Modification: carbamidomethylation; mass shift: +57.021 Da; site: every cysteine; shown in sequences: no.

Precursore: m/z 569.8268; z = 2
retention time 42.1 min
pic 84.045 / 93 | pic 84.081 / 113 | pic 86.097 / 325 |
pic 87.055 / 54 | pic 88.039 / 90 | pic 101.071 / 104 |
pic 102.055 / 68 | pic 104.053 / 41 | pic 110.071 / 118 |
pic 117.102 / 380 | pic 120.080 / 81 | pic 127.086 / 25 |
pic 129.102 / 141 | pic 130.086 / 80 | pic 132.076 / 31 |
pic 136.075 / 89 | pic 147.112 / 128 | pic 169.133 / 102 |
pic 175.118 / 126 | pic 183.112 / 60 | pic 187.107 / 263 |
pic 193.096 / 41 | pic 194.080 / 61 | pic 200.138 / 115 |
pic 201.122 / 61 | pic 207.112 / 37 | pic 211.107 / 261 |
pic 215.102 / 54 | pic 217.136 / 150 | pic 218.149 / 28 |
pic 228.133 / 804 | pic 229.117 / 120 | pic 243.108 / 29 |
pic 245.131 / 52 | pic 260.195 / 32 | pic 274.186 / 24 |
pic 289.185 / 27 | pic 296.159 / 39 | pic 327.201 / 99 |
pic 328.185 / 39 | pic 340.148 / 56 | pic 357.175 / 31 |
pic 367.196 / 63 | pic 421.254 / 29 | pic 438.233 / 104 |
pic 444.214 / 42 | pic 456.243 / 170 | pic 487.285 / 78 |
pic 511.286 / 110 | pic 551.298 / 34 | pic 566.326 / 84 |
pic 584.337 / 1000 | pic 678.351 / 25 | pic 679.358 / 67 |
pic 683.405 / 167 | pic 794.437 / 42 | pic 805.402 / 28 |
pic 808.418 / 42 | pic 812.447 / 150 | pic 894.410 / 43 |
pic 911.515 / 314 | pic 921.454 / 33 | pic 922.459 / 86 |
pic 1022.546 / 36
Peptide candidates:
1. VQVEVPPTAAK 99%
Mods: none
Chemical formula: C51H87N13O16
Calculated monoisotopic mass: 1137.6394 Da
Mass error: -0.3 ppm
Bonds covered: 8 of 10
Protein: Calpastatin (cast, A0A671UB59)
Organism: Sparus aurata
Neutral mass: 1137.639 Da
Residues whose order the peaks leave open: V1-Q2, P7-T8
Ions assigned: Imm-E-H2O 84.045, Imm-K-NH3 84.081, Imm-Q 101.071, Imm-E 102.055, y1-H2O 129.102, y1-NH3 130.086, y1 147.112, a2 200.138, y2-NH3 201.122, b2-NH3 211.107, y2 218.149, b2 228.133, internal VE 229.117, y3 289.185, internal PPT 296.159, b3 327.201, internal VEV 328.185, internal QVE 357.175, internal PPTA 367.196, b4-H2O 438.233, b4 456.243, y5 487.285, y10-H2O²⁺ 511.286, y6-H2O 566.326, y6 584.337, y7 683.405, y8-H2O 794.437, y8 812.447, y9 911.515, y10-NH3 1022.546

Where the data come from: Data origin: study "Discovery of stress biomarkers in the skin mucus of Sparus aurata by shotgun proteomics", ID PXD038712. Biological source: Sparus aurata. Digested with trypsin. MS/MS acquired on Q Exactive.